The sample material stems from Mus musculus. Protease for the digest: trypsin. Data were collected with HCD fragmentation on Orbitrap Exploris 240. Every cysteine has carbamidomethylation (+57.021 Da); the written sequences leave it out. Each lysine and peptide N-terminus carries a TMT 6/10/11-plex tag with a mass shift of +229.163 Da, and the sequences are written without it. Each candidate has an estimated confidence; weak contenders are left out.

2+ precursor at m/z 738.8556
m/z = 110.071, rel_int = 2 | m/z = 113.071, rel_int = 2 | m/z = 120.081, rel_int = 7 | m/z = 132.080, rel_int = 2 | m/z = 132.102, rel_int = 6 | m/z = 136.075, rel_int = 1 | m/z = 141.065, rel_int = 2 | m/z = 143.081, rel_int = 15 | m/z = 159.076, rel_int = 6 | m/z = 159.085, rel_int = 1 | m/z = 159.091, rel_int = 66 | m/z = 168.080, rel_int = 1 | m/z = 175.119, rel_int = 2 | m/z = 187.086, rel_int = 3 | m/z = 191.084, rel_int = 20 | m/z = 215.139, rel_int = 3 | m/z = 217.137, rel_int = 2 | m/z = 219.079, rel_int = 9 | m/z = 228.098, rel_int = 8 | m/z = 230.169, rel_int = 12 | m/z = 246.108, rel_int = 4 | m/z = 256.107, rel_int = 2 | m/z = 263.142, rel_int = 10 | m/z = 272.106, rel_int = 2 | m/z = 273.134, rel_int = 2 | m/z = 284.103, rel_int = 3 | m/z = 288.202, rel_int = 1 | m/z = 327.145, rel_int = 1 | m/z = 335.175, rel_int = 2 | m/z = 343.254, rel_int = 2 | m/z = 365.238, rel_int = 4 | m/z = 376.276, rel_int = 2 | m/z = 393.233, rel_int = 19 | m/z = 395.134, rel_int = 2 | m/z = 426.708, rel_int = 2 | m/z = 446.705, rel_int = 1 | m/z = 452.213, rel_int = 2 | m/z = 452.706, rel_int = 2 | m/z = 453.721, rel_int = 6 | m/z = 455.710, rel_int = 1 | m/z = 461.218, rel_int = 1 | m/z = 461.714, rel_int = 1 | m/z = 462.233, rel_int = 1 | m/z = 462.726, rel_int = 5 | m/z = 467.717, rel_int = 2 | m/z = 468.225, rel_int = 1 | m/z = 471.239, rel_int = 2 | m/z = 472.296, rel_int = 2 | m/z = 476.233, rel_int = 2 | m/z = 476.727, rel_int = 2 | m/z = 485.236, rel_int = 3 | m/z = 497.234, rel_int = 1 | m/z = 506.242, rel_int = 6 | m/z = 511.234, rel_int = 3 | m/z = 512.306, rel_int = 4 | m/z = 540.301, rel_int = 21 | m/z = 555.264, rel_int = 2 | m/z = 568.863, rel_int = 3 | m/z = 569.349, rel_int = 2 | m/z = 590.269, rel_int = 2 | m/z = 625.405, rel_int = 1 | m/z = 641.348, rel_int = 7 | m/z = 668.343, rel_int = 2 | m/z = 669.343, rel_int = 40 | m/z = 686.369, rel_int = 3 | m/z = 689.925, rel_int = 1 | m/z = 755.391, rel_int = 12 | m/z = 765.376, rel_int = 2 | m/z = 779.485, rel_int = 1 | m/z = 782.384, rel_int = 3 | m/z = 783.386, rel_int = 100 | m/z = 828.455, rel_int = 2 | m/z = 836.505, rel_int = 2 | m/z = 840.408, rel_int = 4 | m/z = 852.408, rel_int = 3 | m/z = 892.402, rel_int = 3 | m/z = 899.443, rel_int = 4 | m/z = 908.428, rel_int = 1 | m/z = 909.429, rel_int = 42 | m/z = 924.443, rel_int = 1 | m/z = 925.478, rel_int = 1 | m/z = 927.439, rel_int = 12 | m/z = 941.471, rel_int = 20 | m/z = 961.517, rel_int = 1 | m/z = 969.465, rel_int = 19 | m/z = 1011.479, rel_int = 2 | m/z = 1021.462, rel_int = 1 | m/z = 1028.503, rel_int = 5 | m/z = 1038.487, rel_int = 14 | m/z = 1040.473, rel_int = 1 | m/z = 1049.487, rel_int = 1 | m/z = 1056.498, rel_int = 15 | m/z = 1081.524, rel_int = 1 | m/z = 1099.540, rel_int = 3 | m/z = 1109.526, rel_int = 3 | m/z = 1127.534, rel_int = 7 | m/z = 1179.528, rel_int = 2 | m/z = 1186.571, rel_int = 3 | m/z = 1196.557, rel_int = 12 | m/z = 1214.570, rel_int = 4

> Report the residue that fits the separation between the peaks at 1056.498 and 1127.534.
The residue matching the gap of 71.036 is alanine (A), residue mass 71.037.

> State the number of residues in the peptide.
Residues: 10.

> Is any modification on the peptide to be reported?
No, nothing to report.

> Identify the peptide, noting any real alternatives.
YFENWSASMI 99%

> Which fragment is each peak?
  132.102 y1 +I
  263.142 y2 +M
  393.233 b1 +Y
  540.301 b2 +F
  669.343 b3 +E
  783.386 b4 +N
  969.465 b5 +W
  1056.498 b6 +S
  1127.534 b7 +A
  1214.570 b8 +S
  765.376 b4-H2O
  1038.487 b6-H2O
  1109.526 b7-H2O
  1196.557 b8-H2O
  365.238 a1
  512.306 a2
  641.348 a3
  755.391 a4
  941.471 a5
  1028.503 a6
  1099.540 a7
  1186.571 a8
  141.065 internal-SA-H2O
  159.076 internal-SA
  191.084 internal-SM-CO
  219.079 internal-SM
  228.098 internal-SAS-H2O
  246.108 internal-SAS
  120.081 F immonium
  136.075 Y immonium
  159.091 W immonium
  230.169 tag ion

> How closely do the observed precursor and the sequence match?
We calculate m/z 738.8552, so the error is +0.6 ppm.